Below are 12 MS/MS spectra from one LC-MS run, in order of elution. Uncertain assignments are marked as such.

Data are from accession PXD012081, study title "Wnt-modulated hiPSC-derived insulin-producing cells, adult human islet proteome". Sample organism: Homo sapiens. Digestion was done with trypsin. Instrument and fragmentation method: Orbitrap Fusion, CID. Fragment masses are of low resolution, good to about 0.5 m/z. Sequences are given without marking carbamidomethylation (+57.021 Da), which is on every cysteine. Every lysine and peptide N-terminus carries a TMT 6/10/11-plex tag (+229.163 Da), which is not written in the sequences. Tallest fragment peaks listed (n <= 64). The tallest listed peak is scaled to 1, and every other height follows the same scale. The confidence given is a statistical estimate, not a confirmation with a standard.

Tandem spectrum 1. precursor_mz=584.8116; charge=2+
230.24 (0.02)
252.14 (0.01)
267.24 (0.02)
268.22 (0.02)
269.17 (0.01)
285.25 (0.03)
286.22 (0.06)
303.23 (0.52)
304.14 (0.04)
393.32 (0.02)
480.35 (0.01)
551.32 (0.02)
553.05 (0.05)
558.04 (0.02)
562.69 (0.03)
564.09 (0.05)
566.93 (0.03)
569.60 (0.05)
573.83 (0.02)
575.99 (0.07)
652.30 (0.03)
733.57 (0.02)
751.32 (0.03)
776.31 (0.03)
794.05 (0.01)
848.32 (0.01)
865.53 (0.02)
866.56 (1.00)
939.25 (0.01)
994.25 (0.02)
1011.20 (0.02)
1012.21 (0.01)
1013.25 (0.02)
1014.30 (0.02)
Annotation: [(303.23, "y2"), (776.31, "y7"), (393.32, "b1"), (551.32, "b3"), (652.30, "b4"), (751.32, "b5"), (866.56, "b6"), (285.25, "y2-H2O"), (286.22, "y2-NH3"), (575.99, "precursor-H2O²⁺")]
Peptide call: YSATVDQR
Confidence: high, 99%

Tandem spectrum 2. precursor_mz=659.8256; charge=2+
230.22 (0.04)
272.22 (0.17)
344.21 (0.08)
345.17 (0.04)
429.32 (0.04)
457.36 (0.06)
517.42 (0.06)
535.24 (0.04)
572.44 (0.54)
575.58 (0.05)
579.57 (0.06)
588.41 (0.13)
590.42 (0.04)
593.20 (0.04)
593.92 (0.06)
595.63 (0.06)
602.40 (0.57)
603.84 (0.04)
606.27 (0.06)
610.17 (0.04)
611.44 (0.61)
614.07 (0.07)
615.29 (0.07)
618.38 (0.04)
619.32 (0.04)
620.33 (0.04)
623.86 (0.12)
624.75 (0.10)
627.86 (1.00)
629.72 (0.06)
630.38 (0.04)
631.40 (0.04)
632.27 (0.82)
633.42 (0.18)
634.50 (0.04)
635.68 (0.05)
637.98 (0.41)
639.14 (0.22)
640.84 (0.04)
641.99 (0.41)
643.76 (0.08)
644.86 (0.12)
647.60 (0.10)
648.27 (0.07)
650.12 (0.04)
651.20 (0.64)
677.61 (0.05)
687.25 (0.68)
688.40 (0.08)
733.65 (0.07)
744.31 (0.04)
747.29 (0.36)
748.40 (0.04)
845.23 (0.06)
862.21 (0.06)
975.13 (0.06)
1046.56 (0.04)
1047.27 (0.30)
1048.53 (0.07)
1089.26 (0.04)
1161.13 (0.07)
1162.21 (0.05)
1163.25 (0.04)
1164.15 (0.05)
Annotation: [(272.22, "y2"), (632.27, "y6"), (747.29, "y7"), (862.21, "y8"), (344.21, "b1"), (457.36, "b2"), (572.44, "b3"), (687.25, "b4"), (744.31, "b5"), (1047.27, "b8"), (602.40, "b9²⁺"), (429.32, "a2"), (651.20, "precursor-H2O²⁺"), (633.42, "y6 M+1"), (688.40, "b4 M+1"), (748.40, "y7 M+1")]
Peptide call: NIDDGTSDRP
Confidence: high, 99%

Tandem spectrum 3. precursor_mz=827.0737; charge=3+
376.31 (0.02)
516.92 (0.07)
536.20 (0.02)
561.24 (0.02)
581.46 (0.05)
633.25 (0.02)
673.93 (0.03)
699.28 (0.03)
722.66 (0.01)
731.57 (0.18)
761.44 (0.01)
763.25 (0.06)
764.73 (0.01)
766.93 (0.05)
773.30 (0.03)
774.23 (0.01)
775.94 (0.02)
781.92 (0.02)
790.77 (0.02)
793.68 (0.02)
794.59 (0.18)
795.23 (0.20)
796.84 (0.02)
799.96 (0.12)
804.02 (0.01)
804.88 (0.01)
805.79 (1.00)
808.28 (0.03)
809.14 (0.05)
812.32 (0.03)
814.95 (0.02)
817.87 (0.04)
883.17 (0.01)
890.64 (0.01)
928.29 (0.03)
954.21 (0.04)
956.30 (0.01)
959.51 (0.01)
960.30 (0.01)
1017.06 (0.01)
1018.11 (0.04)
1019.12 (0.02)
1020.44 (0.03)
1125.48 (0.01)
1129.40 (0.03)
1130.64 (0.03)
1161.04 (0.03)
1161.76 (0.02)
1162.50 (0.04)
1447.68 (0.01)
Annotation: [(699.28, "y3"), (561.24, "b3"), (516.92, "b5²⁺"), (581.46, "b6²⁺"), (673.93, "b8²⁺"), (731.57, "b9²⁺"), (766.93, "b10²⁺"), (808.28, "b11-H2O²⁺")]
Peptide call: SEN(deam)KNEGQDATM(ox)YCK
Confidence: medium, 65%
Could also be: SENKN(deam)EGQDATM(ox)YCK (very low, 25%)

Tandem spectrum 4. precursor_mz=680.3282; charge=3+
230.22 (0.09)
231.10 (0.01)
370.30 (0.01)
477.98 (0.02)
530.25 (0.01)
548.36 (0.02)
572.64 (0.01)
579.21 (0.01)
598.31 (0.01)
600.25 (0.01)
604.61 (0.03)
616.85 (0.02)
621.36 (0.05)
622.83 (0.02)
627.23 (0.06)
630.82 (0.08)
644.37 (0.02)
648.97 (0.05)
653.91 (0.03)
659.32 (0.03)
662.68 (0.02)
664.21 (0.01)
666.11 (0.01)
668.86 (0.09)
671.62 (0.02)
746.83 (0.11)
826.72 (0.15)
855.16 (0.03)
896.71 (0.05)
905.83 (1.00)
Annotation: [(230.22, "y2"), (477.98, "b7²⁺"), (826.72, "b13²⁺"), (855.16, "b14²⁺"), (905.83, "b15²⁺"), (668.86, "y13-H2O²⁺"), (896.71, "b15-H2O²⁺"), (746.83, "b12²⁺ or y14-H2O²⁺")]
Peptide call: EGLRPGDTTSTFCGTPN
Confidence: fairly high, 90%

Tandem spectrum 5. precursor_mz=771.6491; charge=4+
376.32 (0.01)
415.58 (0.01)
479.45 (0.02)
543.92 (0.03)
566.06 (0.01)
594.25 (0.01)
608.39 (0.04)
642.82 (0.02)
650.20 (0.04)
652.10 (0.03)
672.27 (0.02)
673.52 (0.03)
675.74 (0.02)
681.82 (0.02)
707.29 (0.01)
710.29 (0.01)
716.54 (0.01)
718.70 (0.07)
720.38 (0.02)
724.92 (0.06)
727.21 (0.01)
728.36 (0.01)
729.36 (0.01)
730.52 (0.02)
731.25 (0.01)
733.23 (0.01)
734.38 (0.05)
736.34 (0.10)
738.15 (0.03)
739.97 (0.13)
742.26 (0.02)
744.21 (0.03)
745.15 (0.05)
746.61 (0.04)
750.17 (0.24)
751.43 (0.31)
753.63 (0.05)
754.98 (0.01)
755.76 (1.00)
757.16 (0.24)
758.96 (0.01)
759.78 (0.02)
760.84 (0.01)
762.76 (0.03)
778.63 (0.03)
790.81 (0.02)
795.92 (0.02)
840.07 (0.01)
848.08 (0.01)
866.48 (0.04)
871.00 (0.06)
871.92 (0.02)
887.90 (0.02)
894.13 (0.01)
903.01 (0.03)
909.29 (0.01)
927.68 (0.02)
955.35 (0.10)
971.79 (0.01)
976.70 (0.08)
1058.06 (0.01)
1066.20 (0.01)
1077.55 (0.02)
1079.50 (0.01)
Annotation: [(650.20, "y5"), (751.43, "y6"), (866.48, "y7"), (479.45, "b4²⁺"), (543.92, "b5²⁺"), (608.39, "b6²⁺"), (739.97, "b14³⁺")]
Peptide call: EKLQEEM(ox)LQREEAEN(deam)TLQSFR
Confidence: high, 98%

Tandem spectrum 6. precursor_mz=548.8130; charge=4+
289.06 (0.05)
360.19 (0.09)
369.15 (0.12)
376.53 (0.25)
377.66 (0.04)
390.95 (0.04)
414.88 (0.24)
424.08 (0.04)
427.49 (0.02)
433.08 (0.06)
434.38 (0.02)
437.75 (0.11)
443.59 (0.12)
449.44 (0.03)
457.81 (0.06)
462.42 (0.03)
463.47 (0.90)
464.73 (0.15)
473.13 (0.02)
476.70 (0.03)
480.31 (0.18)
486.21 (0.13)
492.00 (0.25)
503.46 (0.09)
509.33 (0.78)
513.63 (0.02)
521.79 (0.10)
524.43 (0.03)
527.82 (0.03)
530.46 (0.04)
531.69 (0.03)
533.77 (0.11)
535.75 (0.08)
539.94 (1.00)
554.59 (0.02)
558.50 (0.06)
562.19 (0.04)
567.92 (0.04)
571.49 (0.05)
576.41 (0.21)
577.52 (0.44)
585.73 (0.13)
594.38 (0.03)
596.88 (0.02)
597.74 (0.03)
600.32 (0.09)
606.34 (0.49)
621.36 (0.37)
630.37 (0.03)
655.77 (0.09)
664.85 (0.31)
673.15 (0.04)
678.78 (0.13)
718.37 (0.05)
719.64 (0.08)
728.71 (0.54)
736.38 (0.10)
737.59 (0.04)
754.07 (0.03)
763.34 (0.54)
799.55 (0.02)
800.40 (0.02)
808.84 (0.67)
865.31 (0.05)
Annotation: [(376.53, "y1"), (463.47, "y2"), (736.38, "y4"), (521.79, "b7²⁺"), (585.73, "b8²⁺"), (621.36, "b9²⁺"), (664.85, "b10²⁺"), (728.71, "b11²⁺"), (808.84, "b12²⁺"), (558.50, "y3-H2O"), (377.66, "y1 M+1")]
Peptide call: SRDLLVQQASQCLSK via the M+1 peak
Confidence: medium, 65%
Could also be: SRDLLVQ(deam)QASQCLSK (very low, 25%); SRDLLVQQ(deam)ASQCLSK (very low, 5%)

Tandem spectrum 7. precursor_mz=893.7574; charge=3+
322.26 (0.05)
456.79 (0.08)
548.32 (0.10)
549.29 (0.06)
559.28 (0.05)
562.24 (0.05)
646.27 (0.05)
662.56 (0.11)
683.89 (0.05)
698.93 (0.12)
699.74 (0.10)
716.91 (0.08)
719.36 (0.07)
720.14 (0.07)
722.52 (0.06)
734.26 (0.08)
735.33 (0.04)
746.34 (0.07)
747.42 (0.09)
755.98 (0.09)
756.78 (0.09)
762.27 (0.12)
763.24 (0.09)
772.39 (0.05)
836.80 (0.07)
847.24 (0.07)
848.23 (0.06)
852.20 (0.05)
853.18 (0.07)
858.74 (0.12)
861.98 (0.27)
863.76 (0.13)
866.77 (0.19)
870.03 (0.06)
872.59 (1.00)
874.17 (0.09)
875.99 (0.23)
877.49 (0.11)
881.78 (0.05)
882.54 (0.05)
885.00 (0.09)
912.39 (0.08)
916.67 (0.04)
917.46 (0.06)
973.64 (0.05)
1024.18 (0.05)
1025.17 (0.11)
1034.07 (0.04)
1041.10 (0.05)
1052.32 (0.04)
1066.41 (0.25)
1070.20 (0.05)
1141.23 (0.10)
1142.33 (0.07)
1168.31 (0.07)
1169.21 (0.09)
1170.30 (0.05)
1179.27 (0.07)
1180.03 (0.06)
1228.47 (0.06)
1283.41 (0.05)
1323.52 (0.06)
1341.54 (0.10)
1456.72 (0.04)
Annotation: [(322.26, "y2"), (548.32, "y4"), (734.26, "y6"), (847.24, "y7"), (698.93, "y12²⁺"), (1169.21, "y20²⁺"), (1283.41, "b9"), (973.64, "b15²⁺"), (1066.41, "b17²⁺"), (747.42, "y13-H2O²⁺"), (559.28, "b3-H2O"), (735.33, "y6 M+1")]
Peptide call: IYAM(ox)EISDN(deam)PGEHELGEPEFR
Confidence: medium, 75%
Could also be: IYAM(ox)EISDNPGEHELGEPEFR via the M+1 peak (very low, 10%)

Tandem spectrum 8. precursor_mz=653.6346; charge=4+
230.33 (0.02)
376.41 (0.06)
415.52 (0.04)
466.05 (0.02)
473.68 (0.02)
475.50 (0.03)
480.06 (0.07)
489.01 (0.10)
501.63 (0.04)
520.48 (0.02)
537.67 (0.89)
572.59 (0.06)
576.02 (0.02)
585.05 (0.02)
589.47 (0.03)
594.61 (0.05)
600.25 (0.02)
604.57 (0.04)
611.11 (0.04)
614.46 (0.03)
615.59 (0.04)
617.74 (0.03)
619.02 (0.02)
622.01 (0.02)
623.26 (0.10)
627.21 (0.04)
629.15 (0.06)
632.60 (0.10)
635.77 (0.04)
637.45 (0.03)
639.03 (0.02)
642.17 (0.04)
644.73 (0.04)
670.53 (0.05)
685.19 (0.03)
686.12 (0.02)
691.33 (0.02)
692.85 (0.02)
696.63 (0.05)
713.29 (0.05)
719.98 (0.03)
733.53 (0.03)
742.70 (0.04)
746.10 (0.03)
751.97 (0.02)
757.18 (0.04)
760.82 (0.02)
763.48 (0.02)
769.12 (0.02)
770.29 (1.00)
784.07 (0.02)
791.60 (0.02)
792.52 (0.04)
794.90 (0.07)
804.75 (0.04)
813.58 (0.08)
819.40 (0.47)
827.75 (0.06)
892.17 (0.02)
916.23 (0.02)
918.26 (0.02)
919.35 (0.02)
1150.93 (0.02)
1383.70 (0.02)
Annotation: [(376.41, "y1"), (475.50, "y2"), (604.57, "y3"), (733.53, "y4"), (623.26, "y7²⁺"), (696.63, "y8²⁺"), (770.29, "y9²⁺"), (827.75, "y10²⁺"), (892.17, "y11²⁺"), (537.67, "b5²⁺")]
Peptide call: LKEEN(deam)FFGPKEEVK
Confidence: fairly high, 95%

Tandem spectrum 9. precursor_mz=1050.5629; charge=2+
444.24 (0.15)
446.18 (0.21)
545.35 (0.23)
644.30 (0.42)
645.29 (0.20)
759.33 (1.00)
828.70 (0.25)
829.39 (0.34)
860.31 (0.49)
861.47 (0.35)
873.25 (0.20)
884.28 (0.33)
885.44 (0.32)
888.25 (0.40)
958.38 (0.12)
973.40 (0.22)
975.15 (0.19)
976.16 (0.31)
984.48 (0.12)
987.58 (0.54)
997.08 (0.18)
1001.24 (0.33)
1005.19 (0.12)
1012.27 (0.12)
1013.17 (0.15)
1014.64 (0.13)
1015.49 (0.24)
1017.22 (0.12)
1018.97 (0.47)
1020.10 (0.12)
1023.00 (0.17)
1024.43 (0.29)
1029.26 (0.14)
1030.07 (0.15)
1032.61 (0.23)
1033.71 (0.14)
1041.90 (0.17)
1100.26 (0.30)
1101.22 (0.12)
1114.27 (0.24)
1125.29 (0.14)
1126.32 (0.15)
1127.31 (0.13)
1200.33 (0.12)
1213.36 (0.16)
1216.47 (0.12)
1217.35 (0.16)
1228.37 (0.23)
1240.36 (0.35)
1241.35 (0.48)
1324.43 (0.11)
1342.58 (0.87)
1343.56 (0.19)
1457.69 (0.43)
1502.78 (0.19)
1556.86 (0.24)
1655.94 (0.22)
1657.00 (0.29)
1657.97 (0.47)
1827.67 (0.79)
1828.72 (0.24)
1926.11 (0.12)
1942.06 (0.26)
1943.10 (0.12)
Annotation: [(644.30, "y5"), (759.33, "y6"), (860.31, "y7"), (1216.47, "y10"), (884.28, "b6"), (958.38, "y8-NH3"), (984.48, "a7"), (645.29, "y5 M+1"), (861.47, "y7 M+1")]
Peptide call: ANLQIDQIN(deam)TDLNLER
Confidence: very low, 30%

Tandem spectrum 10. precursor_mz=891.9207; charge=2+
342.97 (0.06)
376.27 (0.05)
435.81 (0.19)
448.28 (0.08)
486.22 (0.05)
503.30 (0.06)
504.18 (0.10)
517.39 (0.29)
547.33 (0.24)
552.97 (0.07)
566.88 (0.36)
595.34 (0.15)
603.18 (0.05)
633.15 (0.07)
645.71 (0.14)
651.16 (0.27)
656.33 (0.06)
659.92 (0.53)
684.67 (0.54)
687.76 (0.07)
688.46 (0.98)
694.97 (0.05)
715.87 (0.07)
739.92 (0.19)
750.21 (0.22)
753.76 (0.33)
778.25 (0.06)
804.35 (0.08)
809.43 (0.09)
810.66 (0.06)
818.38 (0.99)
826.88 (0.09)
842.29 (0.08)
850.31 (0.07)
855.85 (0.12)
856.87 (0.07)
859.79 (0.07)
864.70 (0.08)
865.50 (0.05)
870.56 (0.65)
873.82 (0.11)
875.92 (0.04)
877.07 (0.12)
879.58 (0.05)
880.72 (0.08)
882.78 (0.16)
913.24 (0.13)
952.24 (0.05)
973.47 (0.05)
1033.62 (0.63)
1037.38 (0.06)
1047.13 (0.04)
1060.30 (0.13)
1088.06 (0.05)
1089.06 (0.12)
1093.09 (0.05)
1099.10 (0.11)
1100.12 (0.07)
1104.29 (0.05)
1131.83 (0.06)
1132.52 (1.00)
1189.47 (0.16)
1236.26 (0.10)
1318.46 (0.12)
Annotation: [(651.16, "y6"), (750.21, "y7"), (913.24, "y8"), (1236.26, "y10"), (448.28, "b2"), (547.33, "b3"), (870.56, "b5"), (1033.62, "b6"), (517.39, "b6²⁺"), (1132.52, "b7"), (566.88, "b7²⁺"), (1189.47, "b8"), (595.34, "b8²⁺"), (1318.46, "b9"), (659.92, "b9²⁺"), (688.46, "b10²⁺"), (753.76, "b11²⁺"), (818.38, "b12²⁺"), (633.15, "y6-H2O"), (656.33, "a4"), (842.29, "a5"), (882.78, "precursor-H2O²⁺")]
Peptide call: AFVHWYVGEGMEE
Confidence: high, 99%

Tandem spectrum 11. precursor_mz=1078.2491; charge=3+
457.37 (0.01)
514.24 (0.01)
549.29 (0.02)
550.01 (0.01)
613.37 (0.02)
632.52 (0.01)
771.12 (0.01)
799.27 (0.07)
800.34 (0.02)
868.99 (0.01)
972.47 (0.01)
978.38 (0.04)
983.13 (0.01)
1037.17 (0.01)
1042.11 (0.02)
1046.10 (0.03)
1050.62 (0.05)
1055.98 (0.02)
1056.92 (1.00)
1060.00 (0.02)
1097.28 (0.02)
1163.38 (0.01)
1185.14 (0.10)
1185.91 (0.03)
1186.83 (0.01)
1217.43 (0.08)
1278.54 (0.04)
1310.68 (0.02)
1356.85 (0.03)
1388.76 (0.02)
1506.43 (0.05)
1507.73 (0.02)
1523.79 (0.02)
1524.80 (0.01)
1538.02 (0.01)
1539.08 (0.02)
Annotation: [(978.38, "y20²⁺"), (1217.43, "y26²⁺"), (799.27, "b7"), (1050.62, "b10"), (800.34, "b7 M+1")]
Peptide call: GGLGVGEPGPLGGGGSGGPQM(ox)GLPPPPPALRPR via the M+1 peak
Confidence: low, 45%
Could also be: GGLGVGEP(ox)GPLGGGGSGGPQMGLPPPPPALRPR via the M+1 peak (very low, 25%); GGLGVGEPGPLGGGGSGGP(ox)QMGLPPPPPALRPR via the M+1 peak (very low, 10%)

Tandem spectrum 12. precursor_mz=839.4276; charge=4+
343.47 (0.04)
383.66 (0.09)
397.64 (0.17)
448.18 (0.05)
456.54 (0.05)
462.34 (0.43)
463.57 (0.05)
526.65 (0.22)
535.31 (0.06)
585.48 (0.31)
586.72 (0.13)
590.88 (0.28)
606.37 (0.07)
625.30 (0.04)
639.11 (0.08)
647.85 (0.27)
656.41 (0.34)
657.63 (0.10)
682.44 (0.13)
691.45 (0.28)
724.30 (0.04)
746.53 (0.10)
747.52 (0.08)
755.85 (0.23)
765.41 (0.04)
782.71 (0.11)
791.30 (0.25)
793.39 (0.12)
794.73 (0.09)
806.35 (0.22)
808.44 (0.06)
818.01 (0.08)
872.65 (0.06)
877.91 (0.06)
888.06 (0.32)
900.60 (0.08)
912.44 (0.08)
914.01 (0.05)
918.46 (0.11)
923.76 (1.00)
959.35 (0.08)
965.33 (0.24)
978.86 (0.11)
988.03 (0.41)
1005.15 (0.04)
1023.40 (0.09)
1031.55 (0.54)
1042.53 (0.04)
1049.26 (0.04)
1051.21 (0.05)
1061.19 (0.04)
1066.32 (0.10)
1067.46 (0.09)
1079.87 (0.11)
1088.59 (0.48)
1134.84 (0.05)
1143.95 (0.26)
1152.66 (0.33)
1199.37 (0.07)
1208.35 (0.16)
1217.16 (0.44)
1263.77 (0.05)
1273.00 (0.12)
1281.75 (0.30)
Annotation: [(462.34, "y4"), (724.30, "y6"), (1088.59, "y17²⁺"), (1152.66, "y18²⁺"), (1217.16, "y19²⁺"), (1281.75, "y20²⁺"), (900.60, "y21³⁺"), (1005.15, "y24³⁺"), (343.47, "b1"), (456.54, "b2"), (585.48, "b3"), (656.41, "b4"), (793.39, "b5"), (397.64, "b5²⁺"), (526.65, "b7²⁺"), (647.85, "b9²⁺"), (791.30, "b12²⁺"), (923.76, "b14²⁺"), (1023.40, "b16²⁺"), (965.33, "b21³⁺"), (914.01, "y14-H2O²⁺"), (1208.35, "y19-H2O²⁺"), (782.71, "b12-H2O²⁺"), (755.85, "b11²⁺ or y11²⁺")]
Peptide call: LLEAHEEQN(deam)SEAYTEAVKEFDSISR
Confidence: low, 55%
Could also be: LLEAHEEQ(deam)NSEAYTEAVKEFDSISR (low, 40%)